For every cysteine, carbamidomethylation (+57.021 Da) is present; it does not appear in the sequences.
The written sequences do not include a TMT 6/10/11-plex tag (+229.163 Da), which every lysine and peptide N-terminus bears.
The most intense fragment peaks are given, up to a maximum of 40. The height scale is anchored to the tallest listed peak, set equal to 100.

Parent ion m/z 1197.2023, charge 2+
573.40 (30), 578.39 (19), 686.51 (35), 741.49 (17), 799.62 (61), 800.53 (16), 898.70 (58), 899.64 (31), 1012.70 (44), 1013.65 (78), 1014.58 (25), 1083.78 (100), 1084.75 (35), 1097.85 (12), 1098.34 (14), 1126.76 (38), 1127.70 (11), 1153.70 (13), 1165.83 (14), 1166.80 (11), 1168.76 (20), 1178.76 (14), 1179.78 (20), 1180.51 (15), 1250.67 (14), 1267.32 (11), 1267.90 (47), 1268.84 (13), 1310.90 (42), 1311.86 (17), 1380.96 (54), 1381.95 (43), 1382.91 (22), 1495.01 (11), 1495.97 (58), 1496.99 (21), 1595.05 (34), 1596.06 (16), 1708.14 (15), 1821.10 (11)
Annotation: {"b(3)": 573.40, "y(3)": 578.39, "b(4)": 686.51, "y(4)": 741.49, "b(5)": 799.62, "b(5)+i": 800.53, "b(6)": 898.70, "y(6)": 899.64, "b(7)": 1012.70, "y(7)": 1013.65, "y(7)+i": 1014.58, "b(8)": 1083.78, "b(8)+i": 1084.75, "y(8)": 1126.76, "y(8)+i": 1127.70, "b(9)-H2O": 1178.76, "b(9)-NH3 or y(9)-H2O": 1179.78, "b(10)": 1267.90, "b(10)+i": 1268.84, "y(10)": 1310.90, "y(10)+i": 1311.86, "b(11)": 1380.96, "y(11)": 1381.95, "y(11)+i": 1382.91, "b(12)": 1495.01, "y(12)": 1495.97, "y(12)+i": 1496.99, "y(13)": 1595.05, "y(13)+i": 1596.06, "y(14)": 1708.14, "y(15)": 1821.10}
Best match: TLELLVNAIAINSAYTTK [0.99]
Chemical formula: C103[13C]8H187N23[15N]2O32
Calculated mass: 2392.3983 Da
Error: -3.4 ppm
Intensity explained: 89%
Organism: Mus musculus
Observed mass: 2392.390 Da
Order not fixed by the main ion series: T1-E3, I9-A10, S13-A14, T16-K18

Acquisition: The sample comes from Mus musculus. Cortex lysed in SDS, S-trap tryptic digestion, N-glycopeptide enrichment by HILIC and multi-lectin (ConA, WGA, RCA120), PNGase F deglycosylation, TMT 10-plex labelling, high-pH fractionation into 15 fractions, Orbitrap Fusion Lumos LC-MS/MS. Sample details: material: cerebral cortex; time: adult; extract: N-glycopeptides (HILIC and multi-lectin enrichment, PNGase F deglycosylated); fraction: 15. Cleavage enzyme: trypsin. Setup: Orbitrap Fusion Lumos, CID. Fragment m/z values are accurate only to about 0.5.